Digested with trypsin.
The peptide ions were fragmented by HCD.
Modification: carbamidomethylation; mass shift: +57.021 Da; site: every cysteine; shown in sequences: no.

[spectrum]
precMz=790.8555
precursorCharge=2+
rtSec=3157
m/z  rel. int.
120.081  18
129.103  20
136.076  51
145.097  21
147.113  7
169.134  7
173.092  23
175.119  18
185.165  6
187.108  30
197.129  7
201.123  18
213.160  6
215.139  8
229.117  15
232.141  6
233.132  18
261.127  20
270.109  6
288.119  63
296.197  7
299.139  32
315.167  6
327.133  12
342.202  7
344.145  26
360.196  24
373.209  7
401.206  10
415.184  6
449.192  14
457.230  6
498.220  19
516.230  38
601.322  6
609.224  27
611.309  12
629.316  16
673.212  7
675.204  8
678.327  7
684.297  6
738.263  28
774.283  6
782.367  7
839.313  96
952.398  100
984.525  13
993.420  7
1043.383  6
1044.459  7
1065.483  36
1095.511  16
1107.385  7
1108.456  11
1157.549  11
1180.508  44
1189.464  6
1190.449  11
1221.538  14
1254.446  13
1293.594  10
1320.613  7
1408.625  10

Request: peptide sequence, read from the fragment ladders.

In neutral form, the 2+ precursor at m/z 790.8555 has a mass of 1579.696 Da.

y ladder, starting at 19.018 for water plus a proton, read from the C-terminus:
y1 175.119: +156.101 = R
y2 232.141: +57.022 = G
y4 449.192: +217.051 = tentatively C(+57.02) + G, order unknown
y5 609.224: +160.032 = C(+57.02)
y6 738.263: +129.039 = E
y7 839.313: +101.050 = T
y8 952.398: +113.085 = L/I
y9 1065.483: +113.085 = L/I
y10 1180.508: +115.025 = D
y11 1293.594: +113.086 = L/I
y12 1408.625: +115.031 = D
From the final y ion to the full peptide (MH+): 172.08 = tentatively A + T, order unknown

b ions: N-terminus first, starting mass one proton (1.007):
b2 173.092: +172.085 = tentatively A + T, order unknown
b3 288.119: +115.027 = D
b4 401.206: +113.087 = L/I
b5 516.230: +115.024 = D
b6 629.316: +113.086 = L/I

From these steps alone: [gap 172.085]DLDLLTEC[gap 217.051]GR. L = Leu or Ile.

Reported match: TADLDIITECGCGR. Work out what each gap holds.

172.085 = TA (calculated 172.085)
217.051 = GC(cam) (calculated 217.052)
Calculated mass 1579.697 Da; observed 1579.696 Da.

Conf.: 0.99
Ion assignments: 952.40 [y8] | 839.31 [y7] | 288.12 [b3] | 1180.51 [y10] | 516.23 [b5] | 1065.48 [y9] | 738.26 [y6] | 609.22 [y5] | 344.15 [int(DLD)] | 173.09 [b2] | 145.10 [a2] | 498.22 [b5-H2O] | 201.12 [int(DL-CO)] | 175.12 [y1] | 629.32 [b6] | 229.12 [int(DL)] | 449.19 [y4] | 611.31 [b6-H2O] | 1408.63 [y12] | 401.21 [b4] | 1293.59 [y11] | 215.14 [int(IT)] | 197.13 [int(IT-H2O)] | 373.21 [a4] | 342.20 [int(LDI)] | 232.14 [y2] | 415.18 [int(ADLD)] | 270.11 [b3-H2O] | 601.32 [a6] | 457.23 [int(DLDI)]